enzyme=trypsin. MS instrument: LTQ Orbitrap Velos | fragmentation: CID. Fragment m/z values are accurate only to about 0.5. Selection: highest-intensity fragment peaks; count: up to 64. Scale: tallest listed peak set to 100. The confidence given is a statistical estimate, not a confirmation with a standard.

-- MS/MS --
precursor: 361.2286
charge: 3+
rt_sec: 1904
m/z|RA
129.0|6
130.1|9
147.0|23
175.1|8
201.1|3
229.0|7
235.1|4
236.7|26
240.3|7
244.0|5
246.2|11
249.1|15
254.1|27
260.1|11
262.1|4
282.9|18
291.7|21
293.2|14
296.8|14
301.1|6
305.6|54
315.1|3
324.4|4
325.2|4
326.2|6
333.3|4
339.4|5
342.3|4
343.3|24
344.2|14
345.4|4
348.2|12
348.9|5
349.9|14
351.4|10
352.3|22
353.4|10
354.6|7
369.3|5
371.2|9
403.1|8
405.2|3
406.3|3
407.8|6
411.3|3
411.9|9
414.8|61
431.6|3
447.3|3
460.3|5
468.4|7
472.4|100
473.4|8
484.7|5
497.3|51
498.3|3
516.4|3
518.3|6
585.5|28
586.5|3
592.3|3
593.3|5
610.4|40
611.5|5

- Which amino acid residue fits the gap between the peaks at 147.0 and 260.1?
  Between the peaks lies a gap of 113.1, matching leucine or isoleucine (L/I), for which the residue mass is 113.1.

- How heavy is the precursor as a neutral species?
  The expression (m/z − 1.00728) × 3 evaluates to 1080.664 Da.

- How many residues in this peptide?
  Its length is 9 residues.

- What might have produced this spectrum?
  RPDQIIVLK
Probability correct: 0.99

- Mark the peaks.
  y1-NH3: 130.1
y1: 147.0
y4²⁺: 236.7
b4²⁺: 249.1
b2: 254.1
y2: 260.1
y5²⁺: 293.2
b5-H2O²⁺: 296.8
b5²⁺: 305.6
b7²⁺: 411.9
y7²⁺: 414.8
y4: 472.4
y4 M+1: 473.4
b4: 497.3
b4 M+1: 498.3
y5: 585.5
y5 M+1: 586.5
b5-H2O: 592.3
b5: 610.4
b5 M+1: 611.5

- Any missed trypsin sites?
  No missed sites.

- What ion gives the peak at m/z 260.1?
  mz=260.1; ion=y2; description=the last 2 residues (LK), charge 1+

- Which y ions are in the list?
  y1, y2, y4, y5 and y7.

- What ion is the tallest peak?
  The peak at m/z 472.4 belongs to y4, i.e. the last 4 residues (IVLK), charge 1+.